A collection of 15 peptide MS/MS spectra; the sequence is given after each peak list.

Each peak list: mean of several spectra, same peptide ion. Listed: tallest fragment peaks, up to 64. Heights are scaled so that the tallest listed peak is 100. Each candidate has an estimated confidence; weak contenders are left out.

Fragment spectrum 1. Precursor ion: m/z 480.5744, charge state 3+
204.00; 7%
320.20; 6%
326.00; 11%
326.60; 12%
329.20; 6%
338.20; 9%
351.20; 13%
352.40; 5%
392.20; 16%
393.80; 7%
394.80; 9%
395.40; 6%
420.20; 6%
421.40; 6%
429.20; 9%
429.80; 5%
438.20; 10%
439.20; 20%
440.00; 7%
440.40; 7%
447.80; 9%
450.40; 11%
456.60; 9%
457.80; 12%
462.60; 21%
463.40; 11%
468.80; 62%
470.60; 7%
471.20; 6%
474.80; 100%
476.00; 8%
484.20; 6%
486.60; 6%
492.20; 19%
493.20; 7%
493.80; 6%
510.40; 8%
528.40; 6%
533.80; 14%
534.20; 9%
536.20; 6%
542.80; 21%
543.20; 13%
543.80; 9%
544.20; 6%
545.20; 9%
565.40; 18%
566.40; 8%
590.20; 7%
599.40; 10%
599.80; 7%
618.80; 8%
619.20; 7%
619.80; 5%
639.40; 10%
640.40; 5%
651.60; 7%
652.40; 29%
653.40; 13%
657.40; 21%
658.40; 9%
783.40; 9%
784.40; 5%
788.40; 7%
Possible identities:
  ELLTAEMSDVFGK, 0.99
Peak annotations: 474.80 = precursor-H2O+++, 652.40 = y6+, 657.40 = b6+, 542.80 = y10++, 492.20 = y9++, 565.40 = y5+, 392.20 = y7++, 653.40 = y6+ 13C, 351.20 = y3+, 450.40 = y4+, 639.40 = b6-H2O+, 438.20 = b8++, 599.40 = y11++, 394.80 = b7++, 658.40 = b6+ 13C, 783.40 = y7+, 510.40 = b5-H2O+, 566.40 = y5+ 13C, 788.40 = b7+, 528.40 = b5+, 329.20 = b6++, 784.40 = y7+ 13C, 640.40 = b6-H2O+ 13C

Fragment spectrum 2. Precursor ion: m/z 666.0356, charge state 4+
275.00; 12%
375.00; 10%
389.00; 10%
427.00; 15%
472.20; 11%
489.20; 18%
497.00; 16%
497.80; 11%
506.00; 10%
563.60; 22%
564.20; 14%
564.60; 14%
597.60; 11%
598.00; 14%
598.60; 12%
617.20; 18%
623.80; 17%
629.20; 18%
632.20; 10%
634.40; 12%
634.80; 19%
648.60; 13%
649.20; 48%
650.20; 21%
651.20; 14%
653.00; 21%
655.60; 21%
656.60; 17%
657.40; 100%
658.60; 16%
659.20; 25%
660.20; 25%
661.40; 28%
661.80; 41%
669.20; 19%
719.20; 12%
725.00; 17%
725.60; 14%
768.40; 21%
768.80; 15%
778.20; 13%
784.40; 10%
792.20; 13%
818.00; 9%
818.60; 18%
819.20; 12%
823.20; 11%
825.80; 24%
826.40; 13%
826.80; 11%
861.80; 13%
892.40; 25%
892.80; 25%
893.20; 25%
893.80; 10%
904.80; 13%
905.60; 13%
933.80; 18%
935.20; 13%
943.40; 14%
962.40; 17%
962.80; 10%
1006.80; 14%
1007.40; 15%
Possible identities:
  HHEC(cam)SSDSADLHPYFTQC(cam)NSIR, 0.99
Peak annotations: 649.20 = y5+, 661.80 = precursor-H2O++++, 892.40 = b15++, 825.80 = y13++, 768.40 = y12++, 650.20 = y5+ 13C, 489.20 = y4+, 962.40 = y16++, 1007.40 = b17++ or y8-H2O+, 564.20 = b4+, 275.00 = b2+

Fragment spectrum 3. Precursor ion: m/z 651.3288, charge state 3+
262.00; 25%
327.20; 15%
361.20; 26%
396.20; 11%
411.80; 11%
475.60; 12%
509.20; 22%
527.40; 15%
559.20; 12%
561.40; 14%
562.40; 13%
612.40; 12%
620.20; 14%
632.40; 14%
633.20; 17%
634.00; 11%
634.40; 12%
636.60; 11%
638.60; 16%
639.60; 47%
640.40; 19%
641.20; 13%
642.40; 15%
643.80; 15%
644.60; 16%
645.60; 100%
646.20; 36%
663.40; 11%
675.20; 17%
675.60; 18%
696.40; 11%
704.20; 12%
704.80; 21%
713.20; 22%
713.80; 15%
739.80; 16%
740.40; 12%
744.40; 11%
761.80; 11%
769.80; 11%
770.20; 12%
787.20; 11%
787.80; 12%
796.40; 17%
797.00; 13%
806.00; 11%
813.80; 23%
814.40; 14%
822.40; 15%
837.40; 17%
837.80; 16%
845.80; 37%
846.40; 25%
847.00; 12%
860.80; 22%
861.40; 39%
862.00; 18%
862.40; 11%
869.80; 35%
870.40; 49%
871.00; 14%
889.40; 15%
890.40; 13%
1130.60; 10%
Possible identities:
  NVLSLTDDGSQFNSLVSR, 0.99
Peak annotations: 645.60 = precursor-H2O+++, 870.40 = y16++, 639.60 = b12++, 845.80 = b16++, 361.20 = y3+, 262.00 = y2+, 509.20 = b5-H2O+, 713.20 = y13++, 796.40 = b15++, 675.20 = y6+, 739.80 = b14++, 527.40 = b5+, 889.40 = b17++, 822.40 = y7+, 327.20 = b3+, 561.40 = y5+, 770.20 = y14++, 411.80 = y7++, 696.40 = b13++, 396.20 = b4-H2O+, 1130.60 = b11+

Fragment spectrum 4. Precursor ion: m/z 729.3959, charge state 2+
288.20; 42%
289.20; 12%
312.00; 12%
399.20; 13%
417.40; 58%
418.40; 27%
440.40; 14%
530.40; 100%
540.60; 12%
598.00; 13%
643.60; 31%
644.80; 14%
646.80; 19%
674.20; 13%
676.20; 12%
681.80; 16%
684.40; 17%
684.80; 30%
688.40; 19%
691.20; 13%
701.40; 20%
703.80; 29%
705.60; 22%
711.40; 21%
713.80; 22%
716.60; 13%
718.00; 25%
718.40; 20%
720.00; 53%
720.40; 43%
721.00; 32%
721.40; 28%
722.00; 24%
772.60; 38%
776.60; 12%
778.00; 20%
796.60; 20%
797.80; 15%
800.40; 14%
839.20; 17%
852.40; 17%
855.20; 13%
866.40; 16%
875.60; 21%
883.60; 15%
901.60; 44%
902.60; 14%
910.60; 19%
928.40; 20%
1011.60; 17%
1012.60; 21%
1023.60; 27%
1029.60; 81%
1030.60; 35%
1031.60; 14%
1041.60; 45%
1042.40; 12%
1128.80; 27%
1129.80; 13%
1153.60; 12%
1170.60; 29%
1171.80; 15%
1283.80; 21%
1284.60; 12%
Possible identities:
  LSEVQEELLELR, 0.99
Peak annotations: 530.40 = y4+, 1029.60 = y8+, 417.40 = y3+, 720.00 = precursor-H2O++, 1041.60 = b9+, 901.60 = y7+, 288.20 = y2+, 772.60 = y6+, 1030.60 = y8+ 13C, 643.60 = y5+, 1170.60 = b10+, 1128.80 = y9+, 1023.60 = b9-H2O+, 1012.60 = y8-NH3+, 1283.80 = b11+, 928.40 = b8+, 910.60 = b8-H2O+, 1011.60 = y8-H2O+, 883.60 = y7-H2O+, 902.60 = y7+ 13C, 1129.80 = y9+ 13C, 1042.40 = b9+ 13C, 1153.60 = b10-NH3+

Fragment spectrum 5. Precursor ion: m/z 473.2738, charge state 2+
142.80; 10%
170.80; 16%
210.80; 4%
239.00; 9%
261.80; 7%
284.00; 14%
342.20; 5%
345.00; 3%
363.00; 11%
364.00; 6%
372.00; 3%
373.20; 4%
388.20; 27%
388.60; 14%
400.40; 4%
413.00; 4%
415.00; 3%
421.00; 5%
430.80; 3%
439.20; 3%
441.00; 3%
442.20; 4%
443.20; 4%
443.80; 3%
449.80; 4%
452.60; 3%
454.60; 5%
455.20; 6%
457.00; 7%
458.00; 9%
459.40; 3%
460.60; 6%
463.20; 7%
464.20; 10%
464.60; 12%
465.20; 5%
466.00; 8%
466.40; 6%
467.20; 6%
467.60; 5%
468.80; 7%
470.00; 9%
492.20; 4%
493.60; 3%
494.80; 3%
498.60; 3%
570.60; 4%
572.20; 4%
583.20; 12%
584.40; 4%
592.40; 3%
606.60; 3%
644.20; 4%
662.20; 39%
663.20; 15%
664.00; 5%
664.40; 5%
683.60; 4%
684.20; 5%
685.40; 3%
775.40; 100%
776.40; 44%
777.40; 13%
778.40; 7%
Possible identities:
  AVLWLTDK, 0.98
Peak annotations: 775.40 = y6+, 776.40 = y6+ 13C, 662.20 = y5+, 388.20 = y6++, 170.80 = b2+, 663.20 = y5+ 13C, 284.00 = b3+, 583.20 = b5+, 363.00 = y3+, 464.20 = precursor-H2O++, 142.80 = a2+, 239.00 = y4++, 470.00 = b4+, 458.00 = y4-H2O+, 684.20 = b6+, 644.20 = y5-H2O+, 345.00 = y3-H2O+

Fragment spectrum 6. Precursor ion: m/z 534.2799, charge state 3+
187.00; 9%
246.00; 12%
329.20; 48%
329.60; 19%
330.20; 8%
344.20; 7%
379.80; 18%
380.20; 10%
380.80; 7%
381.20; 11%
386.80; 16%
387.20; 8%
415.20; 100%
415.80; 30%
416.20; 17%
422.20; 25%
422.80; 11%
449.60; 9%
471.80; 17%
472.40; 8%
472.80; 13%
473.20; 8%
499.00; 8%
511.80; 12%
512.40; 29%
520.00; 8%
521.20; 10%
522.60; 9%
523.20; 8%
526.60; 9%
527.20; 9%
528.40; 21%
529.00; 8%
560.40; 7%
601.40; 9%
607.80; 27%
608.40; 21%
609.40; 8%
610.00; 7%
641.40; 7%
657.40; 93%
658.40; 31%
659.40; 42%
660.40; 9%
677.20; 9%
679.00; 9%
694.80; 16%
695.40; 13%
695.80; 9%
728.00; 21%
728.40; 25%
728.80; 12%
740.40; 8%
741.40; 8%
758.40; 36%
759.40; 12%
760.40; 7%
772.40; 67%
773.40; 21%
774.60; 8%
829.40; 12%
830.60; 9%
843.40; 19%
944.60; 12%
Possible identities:
  IVMSVEVADPNAEVK, 0.99
Peak annotations: 415.20 = b8++, 657.40 = y6+, 772.40 = y7+, 329.20 = y6++, 659.40 = b6+, 758.40 = b7+, 658.40 = y6+ 13C, 512.40 = b10-H2O++ or b5-H2O+, 422.20 = y8++, 728.00 = b14++, 528.40 = precursor-H2O+++, 773.40 = y7+ 13C, 843.40 = y8+, 379.80 = b7++, 471.80 = y9++, 386.80 = y7++, 694.80 = y13++, 759.40 = b7+ 13C, 944.60 = b9+, 829.40 = b8+, 521.20 = b10++, 660.40 = b6+ 13C, 740.40 = b7-H2O+, 344.20 = b3+, 641.40 = b6-H2O+, 560.40 = y5+

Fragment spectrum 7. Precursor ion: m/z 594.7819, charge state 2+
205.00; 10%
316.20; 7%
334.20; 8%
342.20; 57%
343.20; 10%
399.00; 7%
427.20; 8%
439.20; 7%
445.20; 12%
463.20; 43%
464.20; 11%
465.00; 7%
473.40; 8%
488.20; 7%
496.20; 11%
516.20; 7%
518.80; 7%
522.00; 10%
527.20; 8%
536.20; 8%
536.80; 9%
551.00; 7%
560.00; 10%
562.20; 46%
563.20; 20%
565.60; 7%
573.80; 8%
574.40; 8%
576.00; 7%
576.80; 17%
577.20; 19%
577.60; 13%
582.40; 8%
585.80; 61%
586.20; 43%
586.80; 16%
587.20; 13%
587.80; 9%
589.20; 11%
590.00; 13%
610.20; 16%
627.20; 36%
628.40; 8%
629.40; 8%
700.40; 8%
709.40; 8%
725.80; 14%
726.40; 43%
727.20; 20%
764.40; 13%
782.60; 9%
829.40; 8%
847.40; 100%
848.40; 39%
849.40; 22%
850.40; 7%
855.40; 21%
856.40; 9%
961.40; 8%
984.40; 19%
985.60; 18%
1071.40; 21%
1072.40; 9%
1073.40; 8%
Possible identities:
  GLGNPGMVEESV, 0.99
Peak annotations: 847.40 = y8+, 585.80 = precursor-H2O++, 342.20 = b4+, 562.20 = y5+, 463.20 = y4+, 726.40 = b8+, 848.40 = y8+ 13C, 627.20 = b7+, 855.40 = b9+, 1071.40 = b11+, 563.20 = y5+ 13C, 984.40 = b10+, 610.20 = b7-NH3+, 445.20 = y4-H2O+, 464.20 = y4+ 13C, 496.20 = b6+, 205.00 = y2+, 856.40 = b9+ 13C, 1072.40 = b11+ 13C, 334.20 = y3+, 709.40 = b8-NH3+, 961.40 = y9+, 829.40 = y8-H2O+, 439.20 = b5+, 316.20 = y3-H2O+

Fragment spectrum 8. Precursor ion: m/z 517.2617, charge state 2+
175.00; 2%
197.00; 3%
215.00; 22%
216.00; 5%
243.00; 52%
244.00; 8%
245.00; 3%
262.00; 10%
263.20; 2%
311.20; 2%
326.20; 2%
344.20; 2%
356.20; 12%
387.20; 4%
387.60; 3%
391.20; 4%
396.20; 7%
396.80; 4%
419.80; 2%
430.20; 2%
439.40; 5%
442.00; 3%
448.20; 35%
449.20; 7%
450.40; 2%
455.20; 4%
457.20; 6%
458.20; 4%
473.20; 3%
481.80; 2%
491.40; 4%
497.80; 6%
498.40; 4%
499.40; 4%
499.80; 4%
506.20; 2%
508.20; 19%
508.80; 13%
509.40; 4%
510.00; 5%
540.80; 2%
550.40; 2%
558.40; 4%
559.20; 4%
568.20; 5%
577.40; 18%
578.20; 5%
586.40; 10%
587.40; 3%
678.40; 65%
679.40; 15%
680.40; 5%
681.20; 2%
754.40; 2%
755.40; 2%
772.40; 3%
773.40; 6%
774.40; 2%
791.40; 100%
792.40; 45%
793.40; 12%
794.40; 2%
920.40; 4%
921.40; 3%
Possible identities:
  IEITEGESR, 0.99
Peak annotations: 791.40 = y7+, 678.40 = y6+, 243.00 = b2+, 792.40 = y7+ 13C, 448.20 = y4+, 215.00 = a2+, 508.20 = precursor-H2O++, 577.40 = y5+, 679.40 = y6+ 13C, 356.20 = b3+, 262.00 = y2+, 586.40 = b5+, 449.20 = y4+ 13C, 773.40 = y7-H2O+, 457.20 = b4+, 568.20 = b5-H2O+, 920.40 = y8+, 391.20 = y3+, 772.40 = b7+, 587.40 = b5+ 13C, 175.00 = y1+, 754.40 = b7-H2O+, 430.20 = y4-H2O+

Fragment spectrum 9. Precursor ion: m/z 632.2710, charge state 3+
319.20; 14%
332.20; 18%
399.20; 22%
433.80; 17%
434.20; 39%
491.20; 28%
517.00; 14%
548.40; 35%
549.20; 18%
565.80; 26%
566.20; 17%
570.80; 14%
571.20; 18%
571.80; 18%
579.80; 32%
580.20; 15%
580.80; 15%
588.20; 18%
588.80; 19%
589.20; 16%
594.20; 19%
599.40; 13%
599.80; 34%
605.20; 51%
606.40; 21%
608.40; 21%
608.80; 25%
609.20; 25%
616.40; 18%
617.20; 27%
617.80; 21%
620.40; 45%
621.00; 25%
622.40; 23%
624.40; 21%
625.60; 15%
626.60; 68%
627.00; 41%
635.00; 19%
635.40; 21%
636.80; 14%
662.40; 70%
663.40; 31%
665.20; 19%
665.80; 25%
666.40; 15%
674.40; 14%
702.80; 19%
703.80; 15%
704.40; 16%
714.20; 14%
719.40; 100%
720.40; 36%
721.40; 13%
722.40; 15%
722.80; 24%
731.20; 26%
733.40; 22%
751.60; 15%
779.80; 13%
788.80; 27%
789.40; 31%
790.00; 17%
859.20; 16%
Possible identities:
  C(cam)GTPKPEGDSFGGGGGGSDR, 0.90
Peak annotations: 719.40 = y9+, 662.40 = y8+, 626.60 = precursor-H2O+++, 605.20 = y7+, 434.20 = y4+, 720.40 = y9+ 13C, 548.40 = y6+, 663.40 = y8+ 13C, 491.20 = y5+, 788.80 = y17++, 702.80 = b15++, 588.80 = b11++, 433.80 = y10++, 319.20 = b3+, 674.40 = b14++

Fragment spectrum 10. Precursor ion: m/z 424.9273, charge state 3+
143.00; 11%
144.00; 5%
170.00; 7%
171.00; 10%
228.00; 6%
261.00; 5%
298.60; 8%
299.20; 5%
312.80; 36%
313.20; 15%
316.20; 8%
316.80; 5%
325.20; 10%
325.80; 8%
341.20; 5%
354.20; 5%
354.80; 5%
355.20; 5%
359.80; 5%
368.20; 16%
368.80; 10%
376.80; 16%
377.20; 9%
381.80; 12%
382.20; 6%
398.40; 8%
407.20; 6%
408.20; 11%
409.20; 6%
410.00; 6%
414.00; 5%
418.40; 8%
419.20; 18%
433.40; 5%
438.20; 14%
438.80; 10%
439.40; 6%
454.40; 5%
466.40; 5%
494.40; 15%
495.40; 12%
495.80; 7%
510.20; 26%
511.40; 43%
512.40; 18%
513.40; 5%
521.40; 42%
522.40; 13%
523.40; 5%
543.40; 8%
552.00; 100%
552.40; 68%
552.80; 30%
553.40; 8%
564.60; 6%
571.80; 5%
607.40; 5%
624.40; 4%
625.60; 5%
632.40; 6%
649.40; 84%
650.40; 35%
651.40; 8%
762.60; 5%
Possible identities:
  GILNILQLNFK, 0.99
Peak annotations: 552.00 = y9++, 649.40 = y5+, 511.40 = b5+, 521.40 = y4+, 312.80 = b6++, 650.40 = y5+ 13C, 512.40 = b5+ 13C, 419.20 = precursor-H2O+++, 376.80 = b7++, 438.20 = y7++, 522.40 = y4+ 13C, 381.80 = y6++, 408.20 = y3+, 143.00 = a2+ or b3++, 171.00 = b2+, 325.20 = y5++, 398.40 = b4+, 762.60 = y6+, 624.40 = b6+

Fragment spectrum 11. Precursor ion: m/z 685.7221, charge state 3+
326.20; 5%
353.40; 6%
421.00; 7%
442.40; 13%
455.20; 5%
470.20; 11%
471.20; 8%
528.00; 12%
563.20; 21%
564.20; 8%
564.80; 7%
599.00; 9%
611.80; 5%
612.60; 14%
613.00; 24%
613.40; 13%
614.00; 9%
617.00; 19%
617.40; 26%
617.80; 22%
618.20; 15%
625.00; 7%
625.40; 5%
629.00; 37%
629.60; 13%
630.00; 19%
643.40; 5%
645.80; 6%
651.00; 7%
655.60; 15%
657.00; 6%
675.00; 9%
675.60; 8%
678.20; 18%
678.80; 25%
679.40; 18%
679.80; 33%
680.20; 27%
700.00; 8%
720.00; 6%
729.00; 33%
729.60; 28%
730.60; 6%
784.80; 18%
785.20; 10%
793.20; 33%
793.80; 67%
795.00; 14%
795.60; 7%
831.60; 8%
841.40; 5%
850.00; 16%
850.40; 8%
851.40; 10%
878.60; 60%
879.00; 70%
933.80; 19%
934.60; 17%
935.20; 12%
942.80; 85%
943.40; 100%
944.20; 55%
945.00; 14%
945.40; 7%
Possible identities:
  AVEGLETMVASAGLVKPGVVK, 0.90
Peak annotations: 943.40 = y19++, 879.00 = y18++, 793.80 = y16++, 629.00 = y19+++, 679.80 = precursor-H2O+++, 729.00 = y15++, 678.80 = y14++, 613.00 = y13++, 850.00 = y17++, 528.00 = y11++, 470.20 = b5+, 720.00 = y15-H2O++

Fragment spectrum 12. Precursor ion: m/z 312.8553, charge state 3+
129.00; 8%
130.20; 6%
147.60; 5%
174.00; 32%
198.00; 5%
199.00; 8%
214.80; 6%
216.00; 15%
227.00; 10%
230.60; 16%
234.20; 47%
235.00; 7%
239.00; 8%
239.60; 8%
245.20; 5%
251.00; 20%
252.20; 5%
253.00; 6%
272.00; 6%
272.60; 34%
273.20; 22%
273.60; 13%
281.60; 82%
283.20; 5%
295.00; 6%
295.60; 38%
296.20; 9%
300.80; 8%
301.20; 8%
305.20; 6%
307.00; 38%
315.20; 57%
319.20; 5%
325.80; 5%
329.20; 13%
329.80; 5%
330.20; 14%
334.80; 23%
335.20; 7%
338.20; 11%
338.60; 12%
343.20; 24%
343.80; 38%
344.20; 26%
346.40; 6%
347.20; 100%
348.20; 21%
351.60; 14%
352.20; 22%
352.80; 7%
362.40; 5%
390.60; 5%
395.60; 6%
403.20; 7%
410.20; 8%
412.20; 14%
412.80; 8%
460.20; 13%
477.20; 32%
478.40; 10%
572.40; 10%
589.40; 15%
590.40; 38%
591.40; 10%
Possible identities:
  IHPELLSK, 0.99
Peak annotations: 347.20 = y3+, 234.20 = y2+, 590.40 = b5+, 295.60 = b5++ or y5++, 343.80 = y6++, 307.00 = precursor-H2O+++, 477.20 = b4+, 352.20 = b6++, 589.40 = y5+, 412.20 = y7++, 330.20 = b3-H2O+ or y3-NH3+, 329.20 = y3-H2O+, 478.40 = b4+ 13C, 591.40 = b5+ 13C, 239.60 = b4++

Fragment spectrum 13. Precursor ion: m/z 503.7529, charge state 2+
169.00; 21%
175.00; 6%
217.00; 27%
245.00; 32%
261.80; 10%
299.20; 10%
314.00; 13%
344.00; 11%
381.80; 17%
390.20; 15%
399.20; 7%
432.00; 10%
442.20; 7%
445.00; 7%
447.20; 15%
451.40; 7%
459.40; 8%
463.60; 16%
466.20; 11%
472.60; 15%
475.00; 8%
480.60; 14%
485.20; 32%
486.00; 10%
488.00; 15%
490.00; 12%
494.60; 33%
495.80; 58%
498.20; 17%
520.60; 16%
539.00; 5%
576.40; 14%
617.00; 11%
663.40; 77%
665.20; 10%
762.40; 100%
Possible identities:
  LMVSGEGASR, 0.99
Peak annotations: 762.40 = y8+, 663.40 = y7+, 494.60 = precursor-H2O++, 245.00 = b2+, 217.00 = a2+, 381.80 = y8++, 447.20 = y9++, 488.00 = b5+, 390.20 = y4+, 576.40 = y6+, 344.00 = b3+, 175.00 = y1+

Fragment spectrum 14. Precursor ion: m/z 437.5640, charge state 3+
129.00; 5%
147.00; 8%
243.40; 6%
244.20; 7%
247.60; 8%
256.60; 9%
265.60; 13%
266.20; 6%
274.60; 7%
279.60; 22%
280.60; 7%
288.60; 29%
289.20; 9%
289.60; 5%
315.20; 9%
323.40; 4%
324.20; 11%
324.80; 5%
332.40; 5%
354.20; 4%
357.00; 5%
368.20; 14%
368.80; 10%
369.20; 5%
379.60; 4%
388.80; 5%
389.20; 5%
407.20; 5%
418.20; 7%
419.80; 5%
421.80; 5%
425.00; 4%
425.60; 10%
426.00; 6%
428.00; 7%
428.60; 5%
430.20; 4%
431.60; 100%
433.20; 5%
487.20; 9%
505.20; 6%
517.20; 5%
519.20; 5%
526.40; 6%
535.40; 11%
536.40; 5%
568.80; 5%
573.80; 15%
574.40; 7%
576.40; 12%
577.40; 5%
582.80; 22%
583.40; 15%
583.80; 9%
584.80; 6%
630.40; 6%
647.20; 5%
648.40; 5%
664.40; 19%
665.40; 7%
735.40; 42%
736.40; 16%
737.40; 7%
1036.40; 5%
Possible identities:
  KAAM(ox)SAAEQFIK, 0.99
Peak annotations: 431.60 = precursor-H2O+++, 735.40 = y6+, 288.60 = b6++, 582.80 = b11++ or y11-H2O++, 279.60 = b6-H2O++, 664.40 = y5+, 736.40 = y6+ 13C, 573.80 = b11-H2O++, 368.20 = y6++, 576.40 = b6+, 535.40 = y4+, 324.20 = b7++, 315.20 = b7-H2O++, 487.20 = b5-H2O+, 147.00 = y1+, 665.40 = y5+ 13C, 418.20 = b4+, 505.20 = b5+, 526.40 = b10++, 577.40 = b6+ 13C, 536.40 = y4+ 13C, 388.80 = b8++, 407.20 = y3+

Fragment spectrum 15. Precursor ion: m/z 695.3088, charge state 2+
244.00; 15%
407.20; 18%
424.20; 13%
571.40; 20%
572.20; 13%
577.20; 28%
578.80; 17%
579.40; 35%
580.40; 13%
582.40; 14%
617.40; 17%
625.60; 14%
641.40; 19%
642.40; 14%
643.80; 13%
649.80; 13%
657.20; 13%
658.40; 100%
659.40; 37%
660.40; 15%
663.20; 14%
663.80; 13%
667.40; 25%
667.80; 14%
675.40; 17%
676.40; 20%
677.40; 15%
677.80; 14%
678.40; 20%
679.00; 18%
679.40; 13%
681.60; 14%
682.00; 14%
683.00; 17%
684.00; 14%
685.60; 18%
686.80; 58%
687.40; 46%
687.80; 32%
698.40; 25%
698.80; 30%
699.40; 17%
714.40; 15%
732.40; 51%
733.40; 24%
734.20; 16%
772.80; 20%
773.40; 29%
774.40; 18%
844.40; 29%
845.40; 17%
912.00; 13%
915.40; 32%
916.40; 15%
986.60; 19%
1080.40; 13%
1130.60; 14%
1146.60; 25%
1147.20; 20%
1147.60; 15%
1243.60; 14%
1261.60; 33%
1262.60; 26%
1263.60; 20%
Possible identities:
  KDC(cam)AAADSFNYK, 0.99
Peak annotations: 658.40 = y5+, 686.80 = precursor-H2O++, 732.40 = b7+, 659.40 = y5+ 13C, 1261.60 = y11+, 915.40 = y8+, 773.40 = y6+, 844.40 = y7+, 1262.60 = y11+ 13C, 1146.60 = y10+, 733.40 = b7+ 13C, 571.40 = y4+, 641.40 = y5-NH3+, 986.60 = y9+, 774.40 = y6+ 13C, 845.40 = y7+ 13C, 617.40 = b6+, 714.40 = b7-H2O+, 916.40 = y8+ 13C, 1243.60 = b11+, 1080.40 = b10+, 424.20 = y3+

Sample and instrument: Species: Danio rerio. Ion dissociation was performed by CID. Expect fragment mass errors of up to 0.5 m/z.